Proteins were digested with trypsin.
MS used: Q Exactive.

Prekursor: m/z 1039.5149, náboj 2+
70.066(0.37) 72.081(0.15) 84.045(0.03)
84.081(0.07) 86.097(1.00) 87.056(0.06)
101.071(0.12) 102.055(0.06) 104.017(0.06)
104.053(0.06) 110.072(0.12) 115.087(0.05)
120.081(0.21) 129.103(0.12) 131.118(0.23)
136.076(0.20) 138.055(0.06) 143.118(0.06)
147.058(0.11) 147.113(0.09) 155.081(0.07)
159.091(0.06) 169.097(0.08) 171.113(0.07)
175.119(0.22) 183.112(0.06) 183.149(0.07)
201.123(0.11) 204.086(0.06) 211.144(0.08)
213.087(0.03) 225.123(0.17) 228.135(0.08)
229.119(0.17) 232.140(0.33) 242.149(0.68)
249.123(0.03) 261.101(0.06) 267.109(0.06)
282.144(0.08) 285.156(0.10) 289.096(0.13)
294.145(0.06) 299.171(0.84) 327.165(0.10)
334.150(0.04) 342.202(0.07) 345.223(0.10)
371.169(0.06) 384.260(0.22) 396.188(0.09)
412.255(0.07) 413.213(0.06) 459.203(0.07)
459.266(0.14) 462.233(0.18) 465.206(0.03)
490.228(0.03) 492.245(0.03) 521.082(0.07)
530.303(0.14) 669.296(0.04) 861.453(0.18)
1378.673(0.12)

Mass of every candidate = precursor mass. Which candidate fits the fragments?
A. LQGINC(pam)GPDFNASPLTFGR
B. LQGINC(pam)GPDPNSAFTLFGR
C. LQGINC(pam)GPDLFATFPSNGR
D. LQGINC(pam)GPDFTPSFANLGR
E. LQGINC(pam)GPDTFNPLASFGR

D
The number of matched b and y ions is 6 for A, 6 for B, 6 for C, 10 for D and 7 for E.

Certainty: good, 90%
Annotation:
70.066	imm(P)
84.045	imm(Q-NH3)
86.097	imm(L/I)
87.056	imm(N)
101.071	imm(Q)
120.081	imm(F)
143.118	internal GI-CO
155.081	internal GP
171.113	internal GI
175.119	y1
213.087	internal PD
225.123	b2-NH3
228.135	internal IN
232.140	y2
242.149	b2
249.123	internal FT
261.101	internal NC(pam)-CO
282.144	b3-NH3
285.156	internal GIN
289.096	internal NC(pam)
299.171	b3
345.223	y3
384.260	a4
412.255	b4
413.213	internal QGIN
459.203	internal GINC(pam)
459.266	y4
530.303	y5
861.453	y8
1378.673	y13